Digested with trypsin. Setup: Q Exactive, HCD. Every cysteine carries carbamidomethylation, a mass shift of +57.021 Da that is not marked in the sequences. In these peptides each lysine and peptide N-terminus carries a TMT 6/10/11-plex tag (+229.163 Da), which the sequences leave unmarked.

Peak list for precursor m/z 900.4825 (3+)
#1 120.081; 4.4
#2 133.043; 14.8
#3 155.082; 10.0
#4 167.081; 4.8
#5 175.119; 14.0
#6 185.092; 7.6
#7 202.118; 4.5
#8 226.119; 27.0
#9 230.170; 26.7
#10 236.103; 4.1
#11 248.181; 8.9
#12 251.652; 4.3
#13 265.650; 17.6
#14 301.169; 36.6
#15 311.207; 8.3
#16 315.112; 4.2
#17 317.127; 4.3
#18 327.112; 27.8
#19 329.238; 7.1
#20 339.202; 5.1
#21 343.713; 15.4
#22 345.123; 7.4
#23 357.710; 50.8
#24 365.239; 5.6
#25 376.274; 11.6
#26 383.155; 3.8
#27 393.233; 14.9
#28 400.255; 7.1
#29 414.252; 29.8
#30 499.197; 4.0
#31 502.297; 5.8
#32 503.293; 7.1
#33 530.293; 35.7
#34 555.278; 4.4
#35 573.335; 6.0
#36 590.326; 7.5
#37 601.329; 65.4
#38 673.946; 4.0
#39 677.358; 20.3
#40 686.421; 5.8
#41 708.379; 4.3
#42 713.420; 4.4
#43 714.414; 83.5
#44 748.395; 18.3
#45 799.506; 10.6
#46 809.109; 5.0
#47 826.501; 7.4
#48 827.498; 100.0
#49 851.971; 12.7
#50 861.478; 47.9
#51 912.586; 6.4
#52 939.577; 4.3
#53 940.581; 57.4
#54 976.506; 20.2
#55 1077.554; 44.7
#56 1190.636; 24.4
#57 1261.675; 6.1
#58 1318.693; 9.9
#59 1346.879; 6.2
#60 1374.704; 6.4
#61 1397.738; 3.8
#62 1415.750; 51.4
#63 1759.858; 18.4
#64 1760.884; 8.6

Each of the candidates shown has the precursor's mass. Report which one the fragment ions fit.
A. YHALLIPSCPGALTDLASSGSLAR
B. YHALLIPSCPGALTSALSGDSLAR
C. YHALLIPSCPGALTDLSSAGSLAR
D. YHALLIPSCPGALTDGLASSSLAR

A; YHALLIPSCPGALTDLASSGSLAR.

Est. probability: 0.99
Ion assignments: 827.498 -> b5; 714.414 -> b4; 601.329 -> b3; 940.581 -> b6; 1415.750 -> y15; 357.710 -> b4++; 861.478 -> y9; 1077.554 -> y11; 301.169 -> b3++; 530.293 -> b2; 414.252 -> b5++; 327.112 -> int(PSC-H2O); 226.119 -> int(PGA); 230.170 -> cleaved tag; 1190.636 -> y12; 677.358 -> y7; 976.506 -> y10; 1759.858 -> y18; 748.395 -> y8; 265.650 -> b2++; 393.233 -> b1; 133.043 -> immonium C(cam); 175.119 -> y1; 799.506 -> a5; 155.082 -> int(PG); 1318.693 -> y14; 185.092 -> int(PS); 590.326 -> y6; 345.123 -> int(PSC); 503.293 -> y5; 912.586 -> a6; 1261.675 -> y13; 573.335 -> a3; 686.421 -> a4; 502.297 -> a2; 365.239 -> a1; 339.202 -> int(PGAL); 167.081 -> int(PS-H2O); 555.278 -> int(PGALTD); 708.379 -> y15++; 315.112 -> int(CPG); 499.197 -> int(PSCPG); 1397.738 -> y15-H2O